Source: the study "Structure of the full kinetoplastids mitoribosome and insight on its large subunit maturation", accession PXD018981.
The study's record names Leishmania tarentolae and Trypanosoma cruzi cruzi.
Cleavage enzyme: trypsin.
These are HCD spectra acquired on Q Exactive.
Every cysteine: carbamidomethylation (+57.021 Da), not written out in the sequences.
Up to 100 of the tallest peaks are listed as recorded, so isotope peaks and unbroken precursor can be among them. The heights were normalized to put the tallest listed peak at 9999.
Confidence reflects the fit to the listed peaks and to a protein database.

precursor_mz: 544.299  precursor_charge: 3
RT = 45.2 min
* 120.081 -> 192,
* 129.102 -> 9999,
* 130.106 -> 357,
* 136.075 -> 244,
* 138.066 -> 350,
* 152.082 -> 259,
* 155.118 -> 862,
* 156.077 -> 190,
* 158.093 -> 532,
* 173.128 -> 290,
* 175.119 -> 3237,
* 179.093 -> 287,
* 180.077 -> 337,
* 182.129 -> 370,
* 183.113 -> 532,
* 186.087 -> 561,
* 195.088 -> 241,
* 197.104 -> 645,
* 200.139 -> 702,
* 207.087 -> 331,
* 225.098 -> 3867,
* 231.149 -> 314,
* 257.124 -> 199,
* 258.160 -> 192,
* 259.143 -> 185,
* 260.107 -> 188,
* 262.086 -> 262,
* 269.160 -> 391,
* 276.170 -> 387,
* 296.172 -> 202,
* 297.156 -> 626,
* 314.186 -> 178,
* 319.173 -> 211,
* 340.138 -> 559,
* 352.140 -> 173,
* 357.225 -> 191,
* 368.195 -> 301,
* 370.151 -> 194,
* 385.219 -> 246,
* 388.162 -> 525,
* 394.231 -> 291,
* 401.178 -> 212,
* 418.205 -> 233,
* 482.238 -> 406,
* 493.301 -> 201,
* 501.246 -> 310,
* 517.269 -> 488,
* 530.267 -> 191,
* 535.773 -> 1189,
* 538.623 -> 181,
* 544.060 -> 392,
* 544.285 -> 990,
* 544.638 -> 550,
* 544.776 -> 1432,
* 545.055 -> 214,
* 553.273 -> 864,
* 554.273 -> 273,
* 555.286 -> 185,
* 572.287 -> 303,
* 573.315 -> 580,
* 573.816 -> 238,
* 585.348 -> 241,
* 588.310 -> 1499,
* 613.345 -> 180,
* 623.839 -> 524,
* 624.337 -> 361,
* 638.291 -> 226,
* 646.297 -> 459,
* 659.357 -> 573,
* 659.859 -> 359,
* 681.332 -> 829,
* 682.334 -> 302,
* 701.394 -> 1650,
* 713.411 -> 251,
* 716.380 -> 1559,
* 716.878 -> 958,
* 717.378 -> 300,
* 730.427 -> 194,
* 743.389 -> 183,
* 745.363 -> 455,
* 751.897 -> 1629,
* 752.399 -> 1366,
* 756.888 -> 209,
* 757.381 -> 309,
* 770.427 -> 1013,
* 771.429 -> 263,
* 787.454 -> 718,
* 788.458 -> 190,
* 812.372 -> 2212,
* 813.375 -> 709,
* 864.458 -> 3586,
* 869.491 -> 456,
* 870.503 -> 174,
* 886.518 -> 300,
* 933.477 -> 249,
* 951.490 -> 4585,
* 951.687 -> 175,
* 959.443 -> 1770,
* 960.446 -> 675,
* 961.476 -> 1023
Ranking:
- KANATCVVGGASAIRR - 0.99
Modified residues: only the fixed ones; Share of listed intensity explained: 30%; Cleavages seen: 10 of 15; Protein's organism: Leishmania tarentolae; Precursor neutral mass: 1629.875 Da
Matched peaks: 175.12 y1, 730.43 y7, 787.45 y8, 394.23 y8^2, 886.52 y9, 493.30 y10^2, 573.32 y11^2, 623.84 y12^2, 659.36 y13^2, 716.38 y14^2, 751.90 y15^2, 200.14 b2, 314.19 b3, 385.22 b4, 646.30 b6, 745.36 b7, 158.09 y1-NH3, 585.35 y5-NH3, 713.41 y7-NH3, 770.43 y8-NH3, 869.49 y9-NH3, 743.39 y15-NH3^2, 182.13 b2-H2O, 183.11 b2-NH3, 296.17 b3-H2O, 297.16 b3-NH3, 368.20 b4-NH3, 357.23 a4, 538.62 p-NH3^3, 186.09 internal-GGA, 257.12 internal-ANA, 573.82 y11^2 iso1, 624.34 y12^2 iso1, 659.86 y13^2 iso1, 716.88 y14^2 iso1, 717.38 y14^2 iso2, 752.40 y15^2 iso1, 771.43 y8-NH3 iso1, 788.46 y8 iso1
Apparently also in the isolation window: HSYLAVQDR (2+), giving 225.10 b2, 388.16 b3, 418.21 y3, 501.25 b4, 517.27 y4, 572.29 b5, 588.31 y5, 701.39 y6, 864.46 y7, 951.49 y8